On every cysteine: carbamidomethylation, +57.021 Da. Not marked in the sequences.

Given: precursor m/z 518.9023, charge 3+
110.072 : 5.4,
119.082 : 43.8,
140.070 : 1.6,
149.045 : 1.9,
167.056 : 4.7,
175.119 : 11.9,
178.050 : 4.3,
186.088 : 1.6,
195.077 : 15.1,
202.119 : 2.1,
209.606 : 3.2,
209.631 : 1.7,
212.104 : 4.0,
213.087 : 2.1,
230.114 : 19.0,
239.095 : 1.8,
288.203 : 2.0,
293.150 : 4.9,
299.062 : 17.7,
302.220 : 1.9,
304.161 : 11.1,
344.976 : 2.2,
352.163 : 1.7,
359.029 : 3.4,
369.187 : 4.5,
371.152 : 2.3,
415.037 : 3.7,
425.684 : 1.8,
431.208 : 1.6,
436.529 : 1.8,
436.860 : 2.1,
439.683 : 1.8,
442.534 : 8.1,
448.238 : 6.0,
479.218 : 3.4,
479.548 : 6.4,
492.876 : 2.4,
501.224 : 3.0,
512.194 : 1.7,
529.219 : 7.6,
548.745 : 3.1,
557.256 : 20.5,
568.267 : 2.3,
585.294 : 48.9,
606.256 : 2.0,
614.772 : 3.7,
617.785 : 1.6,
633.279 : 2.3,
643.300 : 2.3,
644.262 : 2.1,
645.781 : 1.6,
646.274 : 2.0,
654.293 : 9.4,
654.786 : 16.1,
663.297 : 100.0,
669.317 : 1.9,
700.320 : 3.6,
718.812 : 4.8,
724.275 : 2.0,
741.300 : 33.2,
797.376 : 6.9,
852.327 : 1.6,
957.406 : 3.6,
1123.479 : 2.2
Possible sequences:
1) TQPDRCPDHCLR, very strong, 99%
Mods: only the fixed ones | Error: +1.5 ppm | Explained intensity: 67% | Neutral mass: 1553.685 Da | Residues the ladder does not order: T1-Q2
Interpreted peaks:
110.07  imm H
175.12  y1
202.12  a2
212.10  b2-H2O
213.09  b2-NH3
230.11  b2
288.20  y2
293.15  y4++
369.19  int. PDR
371.15  b6-NH3++
431.21  y3-NH3
442.53  y10+++
448.24  y3
529.22  int. PDRC
548.75  y8-NH3++
557.26  y8++
568.27  y4-NH3
585.29  y4
606.26  y9-NH3++
614.77  y9++
654.29  y10-H2O++
654.79  y10-NH3++
663.30  y10++
700.32  y5
718.81  y11-NH3++
741.30  b6-NH3
797.38  y6
957.41  y7

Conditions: The sample analysed here came from Ursus arctos arctos. Sample details: material: blood plasma (EDTA); extract: 50K MWCO filter permeate. The enzyme used for digestion was trypsin. The instrument in this experiment was Q Exactive HF; ions were fragmented by HCD.